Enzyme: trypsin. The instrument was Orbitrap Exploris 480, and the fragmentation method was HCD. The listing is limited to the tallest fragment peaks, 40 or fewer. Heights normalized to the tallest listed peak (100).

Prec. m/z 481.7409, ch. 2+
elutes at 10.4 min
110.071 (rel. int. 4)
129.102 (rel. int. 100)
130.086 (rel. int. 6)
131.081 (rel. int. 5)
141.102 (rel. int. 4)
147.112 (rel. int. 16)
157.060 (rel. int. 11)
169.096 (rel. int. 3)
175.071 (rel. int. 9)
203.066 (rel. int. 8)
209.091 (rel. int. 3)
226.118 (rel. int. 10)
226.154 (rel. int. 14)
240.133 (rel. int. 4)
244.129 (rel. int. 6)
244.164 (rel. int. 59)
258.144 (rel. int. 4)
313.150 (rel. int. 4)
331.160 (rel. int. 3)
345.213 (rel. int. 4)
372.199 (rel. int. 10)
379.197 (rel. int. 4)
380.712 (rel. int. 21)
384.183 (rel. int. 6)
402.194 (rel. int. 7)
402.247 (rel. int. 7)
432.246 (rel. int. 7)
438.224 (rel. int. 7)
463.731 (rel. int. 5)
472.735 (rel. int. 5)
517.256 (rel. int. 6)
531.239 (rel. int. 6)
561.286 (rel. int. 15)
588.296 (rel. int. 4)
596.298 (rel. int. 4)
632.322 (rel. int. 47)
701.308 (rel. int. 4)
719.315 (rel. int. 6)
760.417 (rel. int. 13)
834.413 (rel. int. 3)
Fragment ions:
y1: 147.112
y2: 244.164
y3: 345.213
y4: 432.246
y5: 561.286
y6: 632.322
y7: 760.417
y7 2+: 380.712
y8 2+: 438.224
b2: 203.066
b3: 331.160
b4: 402.194
b5: 531.239
b7: 719.315
y1-H2O: 129.102
y1-NH3: 130.086
y2-H2O: 226.154
y7-NH3 2+: 372.199
b3-H2O: 313.150
b4-H2O: 384.183
b7-H2O: 701.308
a2: 175.071
prec-H2O 2+: 472.735
internal DK: 244.129
Proposed sequence: SDKAESTPK (99%)
Elemental formula: C39H67N11O17 | Calculated mass: 961.4716 Da | Matched intensity: 83% | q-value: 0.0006 | Measured neutral mass: 961.467 Da | Termini: one end was not made by the enzyme | Order not shown by the fragments: none